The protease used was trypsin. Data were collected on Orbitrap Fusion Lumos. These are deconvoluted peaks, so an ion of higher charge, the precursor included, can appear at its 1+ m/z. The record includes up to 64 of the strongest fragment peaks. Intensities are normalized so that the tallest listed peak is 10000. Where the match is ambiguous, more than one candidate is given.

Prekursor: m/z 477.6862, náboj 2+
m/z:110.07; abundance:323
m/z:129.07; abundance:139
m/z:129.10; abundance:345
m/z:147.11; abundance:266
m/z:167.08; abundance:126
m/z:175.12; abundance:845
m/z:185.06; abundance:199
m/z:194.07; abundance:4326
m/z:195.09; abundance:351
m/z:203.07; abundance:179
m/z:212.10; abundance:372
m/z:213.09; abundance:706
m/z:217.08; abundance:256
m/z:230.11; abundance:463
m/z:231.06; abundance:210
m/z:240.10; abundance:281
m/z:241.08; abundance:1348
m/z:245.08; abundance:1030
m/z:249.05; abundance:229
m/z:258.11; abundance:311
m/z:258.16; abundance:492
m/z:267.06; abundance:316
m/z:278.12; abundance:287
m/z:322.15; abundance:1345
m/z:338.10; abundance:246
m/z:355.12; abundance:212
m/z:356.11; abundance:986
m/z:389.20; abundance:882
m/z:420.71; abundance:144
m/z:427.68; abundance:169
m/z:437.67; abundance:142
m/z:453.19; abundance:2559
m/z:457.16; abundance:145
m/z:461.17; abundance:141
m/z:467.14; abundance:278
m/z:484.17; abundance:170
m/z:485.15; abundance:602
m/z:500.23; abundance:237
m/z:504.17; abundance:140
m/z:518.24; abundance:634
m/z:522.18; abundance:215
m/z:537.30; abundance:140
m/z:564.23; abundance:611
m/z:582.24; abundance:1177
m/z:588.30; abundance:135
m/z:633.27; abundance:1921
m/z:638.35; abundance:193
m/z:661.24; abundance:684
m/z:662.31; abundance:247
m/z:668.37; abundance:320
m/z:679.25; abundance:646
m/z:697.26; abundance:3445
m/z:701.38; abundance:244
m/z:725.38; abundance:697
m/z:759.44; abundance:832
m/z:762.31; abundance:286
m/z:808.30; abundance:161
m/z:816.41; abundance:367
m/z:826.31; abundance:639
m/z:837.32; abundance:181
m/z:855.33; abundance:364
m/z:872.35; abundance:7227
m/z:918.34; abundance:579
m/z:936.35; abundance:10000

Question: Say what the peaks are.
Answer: [(175.12, "y1"), (230.11, "a2"), (240.10, "b2-H2O"), (241.08, "b2-NH3"), (258.11, "b2"), (258.16, "y2-CH4SO"), (322.15, "y2"), (355.12, "b3-H2O"), (356.11, "b3-NH3"), (389.20, "y3-CH4SO"), (453.19, "y3"), (484.17, "b4-H2O"), (485.15, "b4-NH3"), (518.24, "y4-CH4SO"), (564.23, "y4-H2O"), (582.24, "y4"), (633.27, "y5-CH4SO"), (679.25, "y5-H2O"), (697.26, "y5"), (762.31, "y6-CH4SO"), (808.30, "y6-H2O"), (826.31, "y6")]

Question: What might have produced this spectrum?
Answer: QEDEMM(+15.99)R, probability 0.95

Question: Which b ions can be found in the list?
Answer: b2.